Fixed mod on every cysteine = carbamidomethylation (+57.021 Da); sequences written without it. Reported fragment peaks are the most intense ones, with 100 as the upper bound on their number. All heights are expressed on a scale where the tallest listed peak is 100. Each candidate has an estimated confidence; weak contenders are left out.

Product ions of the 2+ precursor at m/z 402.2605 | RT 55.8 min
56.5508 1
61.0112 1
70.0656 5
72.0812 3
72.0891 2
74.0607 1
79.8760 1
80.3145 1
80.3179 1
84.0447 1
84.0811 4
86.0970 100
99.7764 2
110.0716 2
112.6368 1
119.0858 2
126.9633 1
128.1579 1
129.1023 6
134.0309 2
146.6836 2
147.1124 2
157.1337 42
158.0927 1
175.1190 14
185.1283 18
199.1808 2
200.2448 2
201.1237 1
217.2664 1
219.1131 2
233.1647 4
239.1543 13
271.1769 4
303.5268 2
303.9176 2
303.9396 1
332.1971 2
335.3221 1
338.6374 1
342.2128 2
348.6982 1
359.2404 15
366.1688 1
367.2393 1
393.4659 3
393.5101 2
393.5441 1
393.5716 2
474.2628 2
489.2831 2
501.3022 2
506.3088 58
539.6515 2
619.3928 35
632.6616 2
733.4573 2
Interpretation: ALIFALR
Probability correct: 0.85
Runners-up: -
Mods: none
Elemental formula: C39H66N10O8
Calculated mass: 802.5065 Da
Bond coverage: 4 of 6
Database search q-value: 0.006
Measured neutral mass: 802.506 Da
Matched peaks: 86.10 imm L/I; 157.13 a2; 158.09 y1-NH3; 175.12 y1; 185.13 b2; 219.11 int. FA; 271.18 y2-NH3; 332.20 int. IFA; 342.21 y3-NH3; 359.24 y3; 489.28 y4-NH3; 506.31 y4; 619.39 y5

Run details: Species of origin: Schistosoma mansoni. Recorded for this sample: material: esophageal fragment; time: adult, 45 days after mouse infection. For digestion, trypsin was used.